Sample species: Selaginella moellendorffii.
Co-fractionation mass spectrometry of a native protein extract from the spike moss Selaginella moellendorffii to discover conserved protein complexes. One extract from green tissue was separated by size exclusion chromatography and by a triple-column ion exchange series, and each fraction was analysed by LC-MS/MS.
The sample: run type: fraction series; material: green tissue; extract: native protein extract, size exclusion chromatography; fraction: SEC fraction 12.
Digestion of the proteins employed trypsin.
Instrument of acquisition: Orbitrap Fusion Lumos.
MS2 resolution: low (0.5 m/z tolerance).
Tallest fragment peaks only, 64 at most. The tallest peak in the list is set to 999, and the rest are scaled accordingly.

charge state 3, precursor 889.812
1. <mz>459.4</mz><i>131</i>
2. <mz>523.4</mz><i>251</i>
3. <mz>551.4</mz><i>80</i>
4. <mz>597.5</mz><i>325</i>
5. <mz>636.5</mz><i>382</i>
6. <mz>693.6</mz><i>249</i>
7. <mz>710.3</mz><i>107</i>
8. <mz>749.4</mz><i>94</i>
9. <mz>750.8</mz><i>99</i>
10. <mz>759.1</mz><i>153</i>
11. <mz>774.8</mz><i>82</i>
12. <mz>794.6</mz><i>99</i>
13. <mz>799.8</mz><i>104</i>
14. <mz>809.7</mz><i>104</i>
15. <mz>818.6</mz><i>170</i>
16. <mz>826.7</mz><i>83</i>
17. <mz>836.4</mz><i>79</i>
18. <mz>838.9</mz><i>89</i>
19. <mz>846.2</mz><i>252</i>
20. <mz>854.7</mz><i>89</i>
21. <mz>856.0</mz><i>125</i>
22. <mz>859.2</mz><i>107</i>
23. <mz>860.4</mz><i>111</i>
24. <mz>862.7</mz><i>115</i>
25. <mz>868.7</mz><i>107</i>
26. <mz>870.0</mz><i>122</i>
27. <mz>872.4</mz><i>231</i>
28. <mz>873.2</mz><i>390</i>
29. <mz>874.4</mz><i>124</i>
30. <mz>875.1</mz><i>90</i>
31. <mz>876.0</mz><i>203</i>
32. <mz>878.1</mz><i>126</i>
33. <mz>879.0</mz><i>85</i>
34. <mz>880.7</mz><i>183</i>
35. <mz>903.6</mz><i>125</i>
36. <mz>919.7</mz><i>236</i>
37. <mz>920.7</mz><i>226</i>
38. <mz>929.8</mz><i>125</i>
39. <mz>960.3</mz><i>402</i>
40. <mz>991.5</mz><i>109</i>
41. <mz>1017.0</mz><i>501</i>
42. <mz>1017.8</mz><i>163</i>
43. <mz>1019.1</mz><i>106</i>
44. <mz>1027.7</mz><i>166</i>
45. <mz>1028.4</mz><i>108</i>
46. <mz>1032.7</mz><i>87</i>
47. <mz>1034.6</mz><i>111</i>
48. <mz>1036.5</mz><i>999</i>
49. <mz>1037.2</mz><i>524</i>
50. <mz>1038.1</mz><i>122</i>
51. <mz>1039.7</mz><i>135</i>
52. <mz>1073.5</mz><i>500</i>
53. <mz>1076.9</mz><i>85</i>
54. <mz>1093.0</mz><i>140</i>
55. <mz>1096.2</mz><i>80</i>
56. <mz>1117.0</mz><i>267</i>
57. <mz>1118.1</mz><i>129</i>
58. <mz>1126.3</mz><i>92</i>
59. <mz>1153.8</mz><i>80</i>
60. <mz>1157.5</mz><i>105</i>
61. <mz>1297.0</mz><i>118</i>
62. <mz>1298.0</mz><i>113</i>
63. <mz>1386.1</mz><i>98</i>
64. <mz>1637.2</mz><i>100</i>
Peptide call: VAAIEIPQQQW(diox)PELIGLLLSNM(ox)R, moderate
Precursor neutral mass: 2666.414 Da
Peaks accounted for: 523.4 y4, 636.5 y5, 749.4 y6, 862.7 y7, 919.7 y8, 1032.7 y9, 1036.5 y17^2, 1093.0 y18^2, 1157.5 y19^2, 597.5 b6, 1297.0 b11, 818.6 b14^2, 875.1 b15^2, 903.6 b16^2, 960.3 b17^2, 1017.0 b18^2, 1073.5 b19^2, 1117.0 b20^2, 809.7 b14-18^2, 794.6 a8, 1298.0 b11 iso1